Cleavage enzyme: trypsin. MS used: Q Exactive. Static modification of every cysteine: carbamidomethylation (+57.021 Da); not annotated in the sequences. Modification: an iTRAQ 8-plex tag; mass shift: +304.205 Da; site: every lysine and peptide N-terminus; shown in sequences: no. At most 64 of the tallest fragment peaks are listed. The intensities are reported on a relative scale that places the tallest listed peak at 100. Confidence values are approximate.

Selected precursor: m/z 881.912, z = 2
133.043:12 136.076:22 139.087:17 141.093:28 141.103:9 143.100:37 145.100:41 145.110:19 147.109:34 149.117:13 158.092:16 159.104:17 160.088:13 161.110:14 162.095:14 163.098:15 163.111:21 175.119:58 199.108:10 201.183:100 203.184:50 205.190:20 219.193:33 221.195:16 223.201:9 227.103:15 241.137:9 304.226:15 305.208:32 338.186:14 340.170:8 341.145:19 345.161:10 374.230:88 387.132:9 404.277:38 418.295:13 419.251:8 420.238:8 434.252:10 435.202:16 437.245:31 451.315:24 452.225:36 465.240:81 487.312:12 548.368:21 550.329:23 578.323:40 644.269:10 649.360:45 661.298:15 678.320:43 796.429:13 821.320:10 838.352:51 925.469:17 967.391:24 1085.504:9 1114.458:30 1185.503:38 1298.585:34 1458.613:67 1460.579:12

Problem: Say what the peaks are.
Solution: b1 = 465.240, y1 = 175.119, y6 = 838.352, b3 = 649.360, y5 = 678.320, b2 = 578.323, y9 = 1185.503, y3 = 452.225, y10 = 1298.585, a1 = 437.245, y8 = 1114.458, y7 = 967.391, a2 = 550.329, imm(Y) = 136.076, internal PEN = 341.145, b5 = 925.469, y1-NH3 = 158.092, y3-NH3 = 435.202, y5-NH3 = 661.298, internal PE = 227.103, y2 = 338.186, b4 = 796.429, imm(C(cam)) = 133.043, internal PE-CO = 199.108, y6-NH3 = 821.320, internal ECP = 387.132, b6 = 1085.504

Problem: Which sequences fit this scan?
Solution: CLAFECPENYR (very strong)

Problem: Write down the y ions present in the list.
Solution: y1, y2, y3, y5, y6, y7, y8, y9 and y10.